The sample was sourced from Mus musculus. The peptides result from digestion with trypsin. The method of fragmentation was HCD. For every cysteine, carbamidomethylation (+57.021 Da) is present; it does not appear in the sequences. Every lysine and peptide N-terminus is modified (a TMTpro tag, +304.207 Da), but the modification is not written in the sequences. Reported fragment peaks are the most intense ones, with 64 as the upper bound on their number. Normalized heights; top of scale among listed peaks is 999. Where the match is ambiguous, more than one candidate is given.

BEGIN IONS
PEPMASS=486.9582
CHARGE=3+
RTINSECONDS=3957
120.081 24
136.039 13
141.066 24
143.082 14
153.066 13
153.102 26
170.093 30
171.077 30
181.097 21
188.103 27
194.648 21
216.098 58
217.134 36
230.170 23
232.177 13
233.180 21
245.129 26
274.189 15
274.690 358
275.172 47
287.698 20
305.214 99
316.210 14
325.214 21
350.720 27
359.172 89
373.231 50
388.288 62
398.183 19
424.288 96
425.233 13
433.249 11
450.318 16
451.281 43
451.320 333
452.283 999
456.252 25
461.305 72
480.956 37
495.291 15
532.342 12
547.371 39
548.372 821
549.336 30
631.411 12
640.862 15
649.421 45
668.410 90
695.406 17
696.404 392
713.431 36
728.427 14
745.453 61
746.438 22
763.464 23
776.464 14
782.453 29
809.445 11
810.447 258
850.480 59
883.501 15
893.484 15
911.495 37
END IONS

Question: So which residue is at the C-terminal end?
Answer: K = lysine.

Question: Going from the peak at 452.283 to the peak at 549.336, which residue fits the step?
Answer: The match is proline (P): gap 97.053, residue mass 97.053.

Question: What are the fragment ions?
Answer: 451.320 (y1 +K); 548.372 (y2 +P); 274.690 (y2 2+); 649.421 (y3 +T); 325.214 (y3 2+); 763.464 (y4 +N); 452.283 (b1 +F); 549.336 (b2 +P); 696.404 (b3 +F); 810.447 (b4 +N); 911.495 (b5 +T); 631.411 (y3-H2O); 316.210 (y3-H2O 2+); 745.453 (y4-H2O); 746.438 (y4-NH3); 373.231 (y4-H2O 2+); 495.291 (y6-H2O 2+); 893.484 (b5-H2O); 424.288 (a1); 668.410 (a3); 782.453 (a4); 883.501 (a5); 480.956 (p-H2O 3+); 188.103 (internal NT-CO); 216.098 (internal NT); 217.134 (internal PF-CO); 245.129 (internal PF); 359.172 (internal PFN); 120.081 (immonium F); 305.214 (intact tag)

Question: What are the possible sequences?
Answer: FPFNTPK, 99%